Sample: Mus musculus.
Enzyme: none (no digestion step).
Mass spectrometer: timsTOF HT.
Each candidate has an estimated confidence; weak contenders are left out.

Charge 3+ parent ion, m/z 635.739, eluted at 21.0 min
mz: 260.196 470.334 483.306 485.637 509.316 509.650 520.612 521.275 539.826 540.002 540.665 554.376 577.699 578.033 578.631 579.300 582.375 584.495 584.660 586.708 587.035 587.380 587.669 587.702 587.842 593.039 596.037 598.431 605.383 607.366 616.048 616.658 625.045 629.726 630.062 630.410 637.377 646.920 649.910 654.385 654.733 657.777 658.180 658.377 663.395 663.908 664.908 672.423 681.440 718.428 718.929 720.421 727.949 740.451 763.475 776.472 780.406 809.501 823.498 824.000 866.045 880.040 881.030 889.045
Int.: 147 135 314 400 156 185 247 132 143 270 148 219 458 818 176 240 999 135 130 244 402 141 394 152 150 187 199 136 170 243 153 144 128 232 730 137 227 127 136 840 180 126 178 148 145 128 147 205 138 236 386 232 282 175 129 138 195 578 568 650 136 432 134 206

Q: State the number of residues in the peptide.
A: 19 residues.

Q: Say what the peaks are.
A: 260.196 is y2; 470.334 is y4; 598.431 is y5; 740.451 is y15^2; 483.306 is b5; 582.375 is b6; 681.440 is b7; 809.501 is b9; 654.385 is b14^2; 718.428 is b15^2; 823.498 is b17^2; 880.040 is b18^2; 866.045 is y18-H2O^2; 554.376 is a6; 629.726 is parent-H2O^3; 630.062 is parent-NH3^3; 718.929 is b15^2 isotope; 824.000 is b17^2 isotope

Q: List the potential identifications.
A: RAVVGVVAGGGRIDKPILK (prob. 90%)